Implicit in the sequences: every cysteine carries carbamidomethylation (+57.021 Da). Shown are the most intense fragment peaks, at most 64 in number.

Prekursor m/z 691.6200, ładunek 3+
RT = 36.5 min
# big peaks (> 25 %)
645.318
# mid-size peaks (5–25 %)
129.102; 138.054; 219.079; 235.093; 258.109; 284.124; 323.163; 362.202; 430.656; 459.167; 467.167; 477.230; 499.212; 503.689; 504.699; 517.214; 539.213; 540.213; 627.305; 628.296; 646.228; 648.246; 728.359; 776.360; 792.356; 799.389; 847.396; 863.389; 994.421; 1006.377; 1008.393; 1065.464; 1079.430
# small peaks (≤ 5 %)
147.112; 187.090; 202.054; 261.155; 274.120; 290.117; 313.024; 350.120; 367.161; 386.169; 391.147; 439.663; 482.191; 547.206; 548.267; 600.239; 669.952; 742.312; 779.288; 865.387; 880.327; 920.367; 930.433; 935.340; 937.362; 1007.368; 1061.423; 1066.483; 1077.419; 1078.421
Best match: MMQEQMTGAAMAM[+15.9949]PADTNK [likely] or MMQEQMTGAAM[+15.9949]AMPADTNK [unlikely]
Species: Homo sapiens
Interpreted peaks under the best match: y6 at 645.318; y3 at 362.202; y8 at 863.389; y7 at 792.356; b10 at 1079.430; y6++ at 323.163; y9 at 994.421; y6-NH3 at 628.296; b5 at 648.246; int. PAD at 284.124; y8-CH4SO at 799.389; y4 at 477.230; b9 at 1008.393; y7-CH4SO at 728.359; int. AM[+15.9949] at 219.079; y1-H2O at 129.102; y6-H2O at 627.305; a2 at 235.093; y10 at 1065.464; int. QE at 258.109; int. PADTN at 499.212; y9-CH4SO at 930.433; y2 at 261.155; b6 at 779.288; y5 at 548.267; b3 at 391.147; int. AAM at 274.120; int. MAM[+15.9949] at 350.120; b10-H2O at 1061.423; b8 at 937.362; y1 at 147.112; b7 at 880.327; int. QEQ at 386.169; int. MTG at 290.117

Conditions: Biological source: Homo sapiens. Digestion was done with trypsin. Fragmentation used: HCD.